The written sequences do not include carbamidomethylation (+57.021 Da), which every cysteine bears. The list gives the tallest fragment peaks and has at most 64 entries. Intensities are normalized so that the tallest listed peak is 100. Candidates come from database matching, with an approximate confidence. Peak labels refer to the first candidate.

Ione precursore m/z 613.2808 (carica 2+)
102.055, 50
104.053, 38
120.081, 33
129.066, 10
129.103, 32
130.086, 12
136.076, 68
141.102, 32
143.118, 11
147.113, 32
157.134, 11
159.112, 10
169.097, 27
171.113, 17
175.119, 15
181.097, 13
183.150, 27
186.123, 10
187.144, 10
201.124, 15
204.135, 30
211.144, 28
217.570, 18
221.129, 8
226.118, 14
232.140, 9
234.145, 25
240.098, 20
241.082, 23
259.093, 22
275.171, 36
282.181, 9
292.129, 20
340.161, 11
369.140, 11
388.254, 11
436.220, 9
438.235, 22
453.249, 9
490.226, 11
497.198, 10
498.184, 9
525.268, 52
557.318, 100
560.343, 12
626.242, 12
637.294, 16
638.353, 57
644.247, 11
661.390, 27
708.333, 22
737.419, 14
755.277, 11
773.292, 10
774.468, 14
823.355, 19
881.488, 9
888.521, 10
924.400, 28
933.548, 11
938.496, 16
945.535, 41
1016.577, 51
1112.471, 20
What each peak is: 175.119 (y1 +R) | 232.140 (y2 +G) | 490.226 (y4 +EE) | 637.294 (y5 +F) | 708.333 (y6 +A) | 823.355 (y7 +D) | 924.400 (y8 +T) | 1112.471 (y10 +GM) | 171.113 (b2 +LG) | 143.118 (a2) | 102.055 (immonium E) | 104.053 (immonium M) | 120.081 (immonium F)
ID: LGMTDAFEEGR 99%
Molecular formula: C51H80N14O19S
Calculated monoisotopic mass: 1224.5445 Da
Precursor mass error: +2.1 ppm
Explained intensity: 21%
Cleavages seen: 9 of 10
Protein: SPI3C (Serpinb6c, Q8VHQ0)
Position in protein: 298-308
Organism: Mus musculus
Observed mass: 1224.547 Da
Residues whose order the peaks leave open: none

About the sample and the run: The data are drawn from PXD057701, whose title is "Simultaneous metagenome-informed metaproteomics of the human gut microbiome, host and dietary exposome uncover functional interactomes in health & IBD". The study covers Homo sapiens and Mus musculus. Proteolytic enzyme: trypsin. Frag. method: HCD.